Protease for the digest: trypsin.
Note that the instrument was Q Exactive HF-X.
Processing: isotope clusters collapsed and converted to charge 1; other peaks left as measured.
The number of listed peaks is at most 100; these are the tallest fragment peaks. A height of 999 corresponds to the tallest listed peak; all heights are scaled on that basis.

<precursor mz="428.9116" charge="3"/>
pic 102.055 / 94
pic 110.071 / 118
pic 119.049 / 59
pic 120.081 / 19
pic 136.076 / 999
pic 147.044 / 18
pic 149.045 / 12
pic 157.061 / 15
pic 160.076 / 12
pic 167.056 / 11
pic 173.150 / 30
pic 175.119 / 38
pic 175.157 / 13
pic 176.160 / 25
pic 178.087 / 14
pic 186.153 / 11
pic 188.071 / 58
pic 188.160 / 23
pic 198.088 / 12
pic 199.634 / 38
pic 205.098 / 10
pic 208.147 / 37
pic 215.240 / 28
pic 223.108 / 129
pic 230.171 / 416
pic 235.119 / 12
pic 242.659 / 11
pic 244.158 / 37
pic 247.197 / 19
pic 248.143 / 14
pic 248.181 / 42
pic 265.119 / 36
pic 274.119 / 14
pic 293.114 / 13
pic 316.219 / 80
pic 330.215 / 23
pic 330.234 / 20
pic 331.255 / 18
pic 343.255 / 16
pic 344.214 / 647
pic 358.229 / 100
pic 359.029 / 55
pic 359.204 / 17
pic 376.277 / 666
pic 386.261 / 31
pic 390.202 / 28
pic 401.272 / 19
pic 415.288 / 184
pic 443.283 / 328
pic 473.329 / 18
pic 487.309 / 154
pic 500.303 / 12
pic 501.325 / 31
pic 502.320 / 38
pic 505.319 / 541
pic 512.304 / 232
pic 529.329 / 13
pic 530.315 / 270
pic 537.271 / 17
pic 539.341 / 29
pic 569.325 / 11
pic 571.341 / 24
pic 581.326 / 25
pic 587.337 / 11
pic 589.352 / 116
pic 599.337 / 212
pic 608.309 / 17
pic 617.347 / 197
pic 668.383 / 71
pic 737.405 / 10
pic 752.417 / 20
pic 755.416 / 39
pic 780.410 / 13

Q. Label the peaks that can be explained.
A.
immonium E: 102.055
immonium Y: 136.076
tag ion: 230.171
y2-H2O++: 244.158
int YE-CO: 265.119
int YE: 293.114
a1: 316.219
b1: 344.214
y1: 376.277
a2: 415.288
b2: 443.283
y2-H2O: 487.309
a3: 502.320
y2: 505.319
b3-H2O: 512.304
b3: 530.315
a4: 589.352
b4-H2O: 599.337
b4: 617.347
y3: 668.383
y4-H2O: 737.405
a5: 752.417
y4: 755.416
b5: 780.410

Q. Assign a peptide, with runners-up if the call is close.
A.
1) [TMT6plex]-NVSSYEK[TMT6plex], 99%

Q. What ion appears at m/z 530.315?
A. m/z 530.315, ion b3, the first 3 residues (NVS), charge 1+.

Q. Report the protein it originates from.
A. Protein kinase C and casein kinase substrate in neurons protein 2 (PACSIN2, Q9UNF0), residues 384 to 390.

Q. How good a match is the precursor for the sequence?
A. Calculated m/z 428.9115 implies an error of +0.2 ppm.